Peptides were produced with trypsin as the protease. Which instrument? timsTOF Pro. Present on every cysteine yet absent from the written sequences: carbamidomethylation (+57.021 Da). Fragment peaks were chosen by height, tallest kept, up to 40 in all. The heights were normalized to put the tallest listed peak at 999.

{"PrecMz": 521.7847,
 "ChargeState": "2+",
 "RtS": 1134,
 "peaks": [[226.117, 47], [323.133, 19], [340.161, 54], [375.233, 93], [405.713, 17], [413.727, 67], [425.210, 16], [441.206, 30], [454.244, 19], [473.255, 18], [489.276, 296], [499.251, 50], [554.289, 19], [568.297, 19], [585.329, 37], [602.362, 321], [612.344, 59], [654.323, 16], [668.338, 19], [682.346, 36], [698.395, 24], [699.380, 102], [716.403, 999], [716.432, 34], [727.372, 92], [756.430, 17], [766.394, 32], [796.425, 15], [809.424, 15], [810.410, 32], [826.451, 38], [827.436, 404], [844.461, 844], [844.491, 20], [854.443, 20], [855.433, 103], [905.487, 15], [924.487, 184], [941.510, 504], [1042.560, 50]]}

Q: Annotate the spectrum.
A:
* 375.233 = y3
* 489.276 = y4
* 602.362 = y5
* 716.403 = y6
* 844.461 = y7
* 941.510 = y8
* 441.206 = b4
* 554.289 = b5
* 668.338 = b6
* 585.329 = y5-NH3
* 698.395 = y6-H2O
* 699.380 = y6-NH3
* 826.451 = y7-H2O
* 827.436 = y7-NH3
* 413.727 = y7-H2O++
* 924.487 = y8-NH3
* 1042.560 = p
* 226.117 = internal PQ
* 340.161 = internal PQN

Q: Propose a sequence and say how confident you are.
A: TPQNINSLR - almost certain, 99%

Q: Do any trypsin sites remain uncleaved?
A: It has none.